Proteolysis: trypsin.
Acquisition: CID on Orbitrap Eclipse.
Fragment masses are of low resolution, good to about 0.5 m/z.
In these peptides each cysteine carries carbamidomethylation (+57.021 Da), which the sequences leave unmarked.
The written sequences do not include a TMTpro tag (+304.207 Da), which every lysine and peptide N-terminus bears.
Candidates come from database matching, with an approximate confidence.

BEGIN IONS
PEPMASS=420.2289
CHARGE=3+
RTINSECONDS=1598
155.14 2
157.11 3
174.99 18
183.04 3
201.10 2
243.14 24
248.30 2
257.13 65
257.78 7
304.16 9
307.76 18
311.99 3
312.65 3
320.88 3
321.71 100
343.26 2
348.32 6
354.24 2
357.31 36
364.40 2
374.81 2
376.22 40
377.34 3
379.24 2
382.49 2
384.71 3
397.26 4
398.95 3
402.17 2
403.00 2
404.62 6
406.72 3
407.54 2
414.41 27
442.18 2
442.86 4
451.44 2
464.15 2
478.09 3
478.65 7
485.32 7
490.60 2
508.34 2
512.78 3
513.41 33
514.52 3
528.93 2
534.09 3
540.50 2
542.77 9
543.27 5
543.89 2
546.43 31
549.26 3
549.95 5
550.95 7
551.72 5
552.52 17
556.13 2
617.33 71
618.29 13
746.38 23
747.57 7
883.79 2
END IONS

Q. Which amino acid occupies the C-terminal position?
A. The residue is arginine (R).

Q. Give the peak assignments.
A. 174.99: y1, 304.16: y2, 546.43: y4, 617.33: y5, 746.38: y6, 442.18: y7^2, 376.22: b1, 513.41: b2, 257.13: b2^2, 321.71: b3^2, 357.31: b4^2, 542.77: b7^2, 157.11: y1-H2O, 485.32: a2, 414.41: parent-H2O^3, 377.34: b1 iso1, 514.52: b2 iso1, 618.29: y5 iso1, 747.57: y6 iso1

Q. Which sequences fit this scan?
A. AHEAELER [firm, 99%]